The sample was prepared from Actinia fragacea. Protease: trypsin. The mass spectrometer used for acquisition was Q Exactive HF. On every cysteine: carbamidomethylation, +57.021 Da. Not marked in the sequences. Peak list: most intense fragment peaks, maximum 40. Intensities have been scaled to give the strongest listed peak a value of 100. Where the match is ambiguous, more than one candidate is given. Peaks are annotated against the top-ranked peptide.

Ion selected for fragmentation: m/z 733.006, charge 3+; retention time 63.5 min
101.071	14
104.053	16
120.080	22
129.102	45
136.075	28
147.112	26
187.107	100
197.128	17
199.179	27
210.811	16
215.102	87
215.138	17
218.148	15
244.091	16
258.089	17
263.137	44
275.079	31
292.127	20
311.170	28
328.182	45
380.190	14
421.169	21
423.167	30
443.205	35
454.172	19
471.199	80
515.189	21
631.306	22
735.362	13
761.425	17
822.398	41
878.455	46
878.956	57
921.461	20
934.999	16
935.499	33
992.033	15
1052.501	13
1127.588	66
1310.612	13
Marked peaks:
147.112	y1 +K
735.362	y6
822.398	y7 +S
921.461	y8 +V
1052.501	y9 +M
292.127	b2 +YQ
421.169	b3 +E
631.306	b5 +PI
129.102	y1-H2O
101.071	imm. Q
104.053	imm. M
136.075	imm. Y
Hits: {"YQEPIPCEQMVSSLCDLK": "good"}
Elemental formula: C93H149N23O32S3
Calculated monoisotopic mass: 2195.9901 Da
Bond coverage: 8 of 17
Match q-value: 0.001
Protein: Proteasome subunit alpha type (LOC116295882, A0A6P8HWG9)
Neutral mass: 2195.996 Da
Peptide ends: one end was not made by the enzyme
Residues the ladder does not order: Y1-Q2, P4-I5, P6-Q9, S13-L17